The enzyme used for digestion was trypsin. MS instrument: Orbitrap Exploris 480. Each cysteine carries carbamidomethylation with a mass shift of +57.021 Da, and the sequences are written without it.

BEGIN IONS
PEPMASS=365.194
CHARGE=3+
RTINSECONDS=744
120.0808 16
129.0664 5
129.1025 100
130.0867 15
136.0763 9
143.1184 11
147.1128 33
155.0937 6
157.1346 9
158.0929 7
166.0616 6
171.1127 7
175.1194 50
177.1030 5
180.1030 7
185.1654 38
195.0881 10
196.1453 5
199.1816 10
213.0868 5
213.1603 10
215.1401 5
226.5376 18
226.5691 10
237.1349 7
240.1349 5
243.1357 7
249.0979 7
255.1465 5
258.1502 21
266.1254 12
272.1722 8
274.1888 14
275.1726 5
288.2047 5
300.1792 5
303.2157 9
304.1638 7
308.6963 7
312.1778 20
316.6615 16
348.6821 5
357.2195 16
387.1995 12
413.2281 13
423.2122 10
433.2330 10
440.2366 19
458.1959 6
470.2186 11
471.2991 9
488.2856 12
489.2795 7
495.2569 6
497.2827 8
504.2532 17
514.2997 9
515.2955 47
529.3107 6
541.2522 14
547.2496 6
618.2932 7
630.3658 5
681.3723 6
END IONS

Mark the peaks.
immonium F 120.0808, y1-17 158.0929, y1 175.1194, b2-17 249.0979, b2 266.1254, y2 312.1778, y3-17 423.2122, y3 440.2366, b4 470.2186, b5 541.2522, y6 681.3723

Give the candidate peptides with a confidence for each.
HQFGALQHR
Confidence in the match: 0.99
Not ruled out: n/a

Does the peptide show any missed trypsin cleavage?
None present.

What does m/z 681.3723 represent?
The m/z 681.3723 peak is y6, meaning the last 6 residues (GALQHR), charge 1+.

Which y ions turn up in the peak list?
y1, y2, y3 and y6.

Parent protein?
TMEM205-like domain-containing protein (DAEQUDRAFT_720081, A0A165UH49, Daedalea quercina), residues 52 to 60 (not unique: other genes encoding it, 1).